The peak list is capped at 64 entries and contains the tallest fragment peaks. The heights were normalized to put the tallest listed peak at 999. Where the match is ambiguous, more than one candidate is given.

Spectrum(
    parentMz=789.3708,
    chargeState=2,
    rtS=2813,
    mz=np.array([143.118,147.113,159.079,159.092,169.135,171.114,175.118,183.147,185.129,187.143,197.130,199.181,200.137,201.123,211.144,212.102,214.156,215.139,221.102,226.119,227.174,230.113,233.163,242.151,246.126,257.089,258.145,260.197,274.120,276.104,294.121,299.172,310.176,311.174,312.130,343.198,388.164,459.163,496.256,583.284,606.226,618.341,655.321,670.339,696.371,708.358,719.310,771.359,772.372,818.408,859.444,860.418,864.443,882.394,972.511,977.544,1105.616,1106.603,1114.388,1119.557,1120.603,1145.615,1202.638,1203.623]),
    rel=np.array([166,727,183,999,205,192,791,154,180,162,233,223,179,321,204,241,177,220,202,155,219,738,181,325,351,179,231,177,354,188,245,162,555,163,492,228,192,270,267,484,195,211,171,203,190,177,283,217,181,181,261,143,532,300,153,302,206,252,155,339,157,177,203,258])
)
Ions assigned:
  147.113 y1 +K
  310.176 y2 +Y
  496.256 y3 +W
  583.284 y4 +S
  696.371 y5 +I
  859.444 y6 +Y
  972.511 y7 +I
  312.130 b3 +SSH
  459.163 b4 +M[+15.9949]
  606.226 b5 +F
  719.310 b6 +I
  882.394 b7 +Y
  294.121 b3-H2O
  655.321 b6-CH4SO
  159.092 Imm-W
Assignment: SSHM[+15.9949]FIYISWYK, probability 90%
Modifications: oxidation on M4
Elemental formula: C76H104N16O19S
Monoisotopic mass: 1576.7384 Da
Precursor error: -7.2 ppm
Share of listed intensity explained: 32%
Bonds covered: 9 of 11
From protein: Epididymal secretory protein E3-beta (EDDM3B, P56851)
Taxon: Homo sapiens
Order taken from the database: S1-H3

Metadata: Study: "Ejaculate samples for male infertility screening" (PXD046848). organism=Homo sapiens. Conditions of this sample: material: whole ejaculate; clinical group: healthy normozoospermic fertile. The digest was prepared with trypsin. Mass spectrometer used: Q Exactive HF.